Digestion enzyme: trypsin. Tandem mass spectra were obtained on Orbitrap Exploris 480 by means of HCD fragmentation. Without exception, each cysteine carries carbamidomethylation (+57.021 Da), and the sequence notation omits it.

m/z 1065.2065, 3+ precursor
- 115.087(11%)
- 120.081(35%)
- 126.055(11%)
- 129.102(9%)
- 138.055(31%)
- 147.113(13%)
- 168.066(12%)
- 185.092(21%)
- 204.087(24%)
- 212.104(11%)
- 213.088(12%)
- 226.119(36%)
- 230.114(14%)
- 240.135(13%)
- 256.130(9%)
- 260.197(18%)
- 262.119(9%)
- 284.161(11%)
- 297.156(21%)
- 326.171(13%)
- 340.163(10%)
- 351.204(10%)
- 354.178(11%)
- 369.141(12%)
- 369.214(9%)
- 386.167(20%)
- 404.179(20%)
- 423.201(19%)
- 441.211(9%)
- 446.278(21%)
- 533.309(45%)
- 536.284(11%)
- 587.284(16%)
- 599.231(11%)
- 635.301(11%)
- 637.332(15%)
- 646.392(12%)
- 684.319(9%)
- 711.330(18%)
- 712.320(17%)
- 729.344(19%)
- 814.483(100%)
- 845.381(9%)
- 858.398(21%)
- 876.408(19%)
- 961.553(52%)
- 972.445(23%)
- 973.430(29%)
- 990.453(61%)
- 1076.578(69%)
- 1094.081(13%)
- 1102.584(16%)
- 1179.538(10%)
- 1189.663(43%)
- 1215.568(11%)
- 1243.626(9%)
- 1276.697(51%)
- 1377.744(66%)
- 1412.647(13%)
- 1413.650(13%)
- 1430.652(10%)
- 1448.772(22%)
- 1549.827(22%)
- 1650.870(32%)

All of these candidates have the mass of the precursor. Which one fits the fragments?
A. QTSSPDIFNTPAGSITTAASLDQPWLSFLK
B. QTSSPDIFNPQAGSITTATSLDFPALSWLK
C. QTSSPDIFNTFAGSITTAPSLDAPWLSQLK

B (QTSSPDIFNPQAGSITTATSLDFPALSWLK).

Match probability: 99%
Peak labels: 147.113 y1, 260.197 y2, 446.278 y3, 533.309 y4, 646.392 y5, 814.483 y7, 961.553 y8, 1076.578 y9, 1189.663 y10, 1276.697 y11, 1377.744 y12, 1448.772 y13, 1549.827 y14, 1650.870 y15, 1102.584 y21 2+, 230.114 b2, 404.179 b4, 729.344 b7, 876.408 b8, 990.453 b9, 1215.568 b11, 1430.652 b14, 129.102 y1-H2O, 1094.081 y21-NH3 2+, 212.104 b2-H2O, 213.088 b2-NH3, 386.167 b4-H2O, 599.231 b6-NH3, 711.330 b7-H2O, 712.320 b7-NH3, 858.398 b8-H2O, 972.445 b9-H2O, 973.430 b9-NH3, 1412.647 b14-H2O, 185.092 internal SP, 226.119 internal PQ, 262.119 internal FN, 297.156 internal PQA, 326.171 internal PDI, 340.163 internal NPQ, 354.178 internal PQAG, 369.214 internal PALS, 441.211 internal PQAGS, 587.284 internal PDIFN, 120.081 imm(F), 1413.650 b14-H2O iso1